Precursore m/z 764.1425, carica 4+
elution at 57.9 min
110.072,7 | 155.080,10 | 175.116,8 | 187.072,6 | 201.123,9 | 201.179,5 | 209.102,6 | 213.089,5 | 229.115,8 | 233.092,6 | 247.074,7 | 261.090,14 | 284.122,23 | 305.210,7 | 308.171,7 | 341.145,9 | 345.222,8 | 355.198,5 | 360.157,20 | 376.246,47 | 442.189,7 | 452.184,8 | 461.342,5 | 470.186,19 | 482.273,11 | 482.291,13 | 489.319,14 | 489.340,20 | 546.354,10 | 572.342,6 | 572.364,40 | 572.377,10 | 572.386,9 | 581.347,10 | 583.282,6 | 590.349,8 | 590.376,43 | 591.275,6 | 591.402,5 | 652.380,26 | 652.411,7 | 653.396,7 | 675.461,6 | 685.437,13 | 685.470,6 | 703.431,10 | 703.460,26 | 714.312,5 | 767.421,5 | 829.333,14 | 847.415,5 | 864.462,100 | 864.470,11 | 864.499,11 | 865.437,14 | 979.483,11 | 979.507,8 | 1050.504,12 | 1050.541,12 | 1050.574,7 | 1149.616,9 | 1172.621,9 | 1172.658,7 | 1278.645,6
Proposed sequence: [+304.2054]-AITLPGEGEIMDLMEVADPDAVHAVR
Estimated confidence: very strong, 99%
Competing matches: none
Modified residues: an iTRAQ 8-plex tag on the N-terminus; Elemental formula: C125[13C]7H217N34[15N]O43S2; Monoisotopic mass: 3052.5516 Da; Share of listed intensity explained: 44%; Bonds covered: 16 of 25; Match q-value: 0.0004; Order taken from the database: P5-E9, I10-M14, A24-V25
Fragment ions: y1 at 175.116; y3 at 345.222; y4 at 482.291; y5 at 581.347; y6 at 652.380; y7 at 767.421; y8 at 864.470; y9 at 979.507; y10 at 1050.541; y11 at 1149.616; y12 at 1278.645; b1 at 376.246; b2 at 489.340; b3 at 590.376; b4 at 703.460; b9 at 1172.658; b3-H2O at 572.377; a2 at 461.342; internal PGE at 284.122; internal AVH at 308.171; internal PGEG at 341.145; internal IMD at 360.157; internal PGEGE at 470.186; immonium H at 110.072

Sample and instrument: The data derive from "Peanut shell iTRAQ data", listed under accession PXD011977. Material from Arachis hypogaea was analysed. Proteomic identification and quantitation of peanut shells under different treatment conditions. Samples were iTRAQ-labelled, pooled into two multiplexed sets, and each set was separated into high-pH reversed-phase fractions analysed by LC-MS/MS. The sample: run type: fraction series; material: shell; extract: high-pH reversed-phase peptide fraction; itraq channels: mixed treatment conditions. The sample was digested using trypsin. Spectra were acquired on TripleTOF 5600.